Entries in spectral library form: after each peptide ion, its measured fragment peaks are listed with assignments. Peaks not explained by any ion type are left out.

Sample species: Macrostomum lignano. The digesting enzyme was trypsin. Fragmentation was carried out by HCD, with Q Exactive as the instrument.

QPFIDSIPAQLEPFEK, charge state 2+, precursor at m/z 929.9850
```text
- 101.072  12 "a1"
- 120.081  74 "imm F"
- 129.102  9 "y1-H2O"
- 130.086  7 "y1-NH3"
- 147.113  10 "y1"
- 183.112  9 "int SI-H2O"
- 201.123  7 "int SI"
- 208.109  17 "b2-H2O"
- 209.092  10 "b2-NH3"
- 215.139  12 "int LE-CO"
- 217.134  11 "int PF-CO"
- 229.118  7 "int ID"
- 233.165  43 "int FI-CO"
- 243.134  22 "int LE"
- 245.129  21 "int PF"
- 258.145  16 "y2-H2O"
- 261.160  11 "int FI"
- 276.156  15 "y2"
- 297.156  24 "int PAQ"
- 356.161  16 "b3-NH3"
- 373.187  9 "b3"
- 374.171  25 "int EPF"
- 376.188  22 "int FID"
- 410.239  12 "int IPAQ"
- 423.223  7 "y3"
- 469.245  27 "b4-NH3"
- 520.277  100 "y4"
- 539.284  24 "int PAQLE"
- 583.285  14 "b5-H2O"
- 584.271  14 "b5-NH3"
- 631.310  13 "y5-H2O"
- 649.318  8 "y5"
- 670.320  8 "b6-H2O"
- 671.303  8 "b6-NH3"
- 762.403  11 "y6"
- 783.405  19 "b7-H2O"
- 920.979  14 "p-H2O^2+"
- 1058.553  73 "y9"
- 1079.550  7 "b10-H2O"
- 1258.662  7 "y11"
- 1321.687  17 "b12-H2O"
- 1322.671  8 "b12-NH3"
- 1373.696  11 "y12"
```
Assignment confidence: 99%

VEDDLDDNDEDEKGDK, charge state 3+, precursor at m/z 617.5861
```text
- 102.055  33 "imm E"
- 129.102  68 "y1-H2O"
- 130.086  16 "y1-NH3"
- 147.113  27 "y1"
- 201.123  100 "a2"
- 229.118  38 "b2"
- 319.161  25 "y3"
- 344.145  17 "b3"
- 447.256  10 "y4"
- 459.169  9 "b4"
- 640.249  9 "y11^2+"
- 691.326  14 "y6"
- 820.366  11 "y7"
- 935.400  10 "y8"
- 1049.438  11 "y9"
- 1164.458  13 "y10"
- 1279.492  16 "y11"
```
Assignment confidence: 99%

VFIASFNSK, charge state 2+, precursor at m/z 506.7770
```text
- 120.081  100 "imm F"
- 129.102  16 "y1-H2O"
- 147.113  5 "y1"
- 157.134  5 "int IA-CO"
- 185.129  5 "int IA"
- 219.149  70 "a2"
- 233.165  13 "int FI-CO"
- 234.145  6 "y2"
- 247.145  39 "b2"
- 261.161  12 "int FI"
- 348.188  15 "y3"
- 495.257  5 "y4"
- 582.288  19 "y5"
- 653.327  25 "y6"
- 766.409  28 "y7"
```
Assignment confidence: 99%